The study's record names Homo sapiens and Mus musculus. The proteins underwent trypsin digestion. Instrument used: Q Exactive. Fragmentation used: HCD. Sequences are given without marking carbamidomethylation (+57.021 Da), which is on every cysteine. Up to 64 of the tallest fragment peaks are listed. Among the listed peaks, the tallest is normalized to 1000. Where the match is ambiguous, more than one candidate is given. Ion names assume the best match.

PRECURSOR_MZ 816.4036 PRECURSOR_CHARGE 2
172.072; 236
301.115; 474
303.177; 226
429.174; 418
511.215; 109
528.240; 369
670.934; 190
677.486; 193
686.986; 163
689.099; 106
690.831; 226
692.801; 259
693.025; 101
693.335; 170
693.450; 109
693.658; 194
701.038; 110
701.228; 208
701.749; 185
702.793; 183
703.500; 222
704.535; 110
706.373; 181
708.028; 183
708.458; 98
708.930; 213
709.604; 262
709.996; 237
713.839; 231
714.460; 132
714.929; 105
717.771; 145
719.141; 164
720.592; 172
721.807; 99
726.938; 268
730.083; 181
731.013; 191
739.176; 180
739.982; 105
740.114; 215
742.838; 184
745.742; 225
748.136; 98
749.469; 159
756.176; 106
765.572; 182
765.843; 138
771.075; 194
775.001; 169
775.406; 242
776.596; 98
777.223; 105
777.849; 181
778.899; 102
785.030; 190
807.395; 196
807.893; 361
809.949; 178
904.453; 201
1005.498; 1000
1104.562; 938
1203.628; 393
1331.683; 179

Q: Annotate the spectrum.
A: 1005.498 y8; 1104.562 y9; 301.115 b3; 429.174 b4; 1203.628 y10; 528.240 b5; 807.893 precursor-NH3²⁺; 775.406 y6; 172.072 b2; 303.177 y2; 904.453 y7; 807.395 precursor-H2O²⁺; 1331.683 y11; 511.215 b5-NH3

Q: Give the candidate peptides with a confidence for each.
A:
* NGEQVVTESQKEQR - confident